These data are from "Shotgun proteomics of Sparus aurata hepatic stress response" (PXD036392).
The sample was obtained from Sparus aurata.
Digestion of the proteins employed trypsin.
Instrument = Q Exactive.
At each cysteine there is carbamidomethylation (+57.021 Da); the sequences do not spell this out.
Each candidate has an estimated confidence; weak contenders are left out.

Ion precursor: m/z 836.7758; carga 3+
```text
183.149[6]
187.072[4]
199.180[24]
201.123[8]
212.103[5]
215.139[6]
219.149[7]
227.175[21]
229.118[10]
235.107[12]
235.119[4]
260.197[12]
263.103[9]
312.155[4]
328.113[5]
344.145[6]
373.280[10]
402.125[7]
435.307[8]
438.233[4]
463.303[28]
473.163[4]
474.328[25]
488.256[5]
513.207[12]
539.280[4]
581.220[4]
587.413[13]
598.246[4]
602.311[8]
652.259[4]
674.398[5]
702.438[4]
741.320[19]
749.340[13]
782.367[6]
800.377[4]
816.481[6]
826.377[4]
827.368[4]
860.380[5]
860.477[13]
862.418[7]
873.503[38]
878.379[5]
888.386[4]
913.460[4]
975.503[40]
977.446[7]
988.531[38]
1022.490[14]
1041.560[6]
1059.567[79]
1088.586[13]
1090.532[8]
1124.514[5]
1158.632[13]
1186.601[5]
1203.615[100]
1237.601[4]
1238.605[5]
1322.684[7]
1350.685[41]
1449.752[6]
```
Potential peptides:
  IIVHPNWDIDFVADGNDLTLLK (confidence 0.99)
PTMs: none
Calculated mass: 2507.3060 Da
Precursor mass error: -0.2 ppm
Protein's organism: Sparus aurata
Measured neutral mass: 2507.306 Da
Residues whose order the peaks leave open: V3-H4, P5-N6, L21-K22
Ions assigned: 187.07 = internal-AD | 199.18 = a2 | 201.12 = internal-DI-CO | 212.10 = internal-PN | 215.14 = internal-LT | 227.18 = b2 | 229.12 = internal-DI | 235.11 = internal-DF-CO | 235.12 = internal-HP | 260.20 = y2 | 263.10 = internal-DF | 344.15 = internal-DID | 373.28 = y3 | 402.13 = internal-DGND | 435.31 = a4 | 463.30 = b4 | 474.33 = y4 | 488.26 = b8²⁺ | 513.21 = internal-PNWD | 587.41 = y5 | 602.31 = b10²⁺ | 674.40 = b6 | 702.44 = y6 | 741.32 = internal-PNWDID | 816.48 = y7 | 860.48 = b7 | 873.50 = y8 | 975.50 = b8 | 988.53 = y9 | 1041.56 = y10-H2O | 1059.57 = y10 | 1088.59 = b9 | 1158.63 = y11 | 1203.62 = b10 | 1322.68 = a11 | 1350.69 = b11 | 1449.75 = b12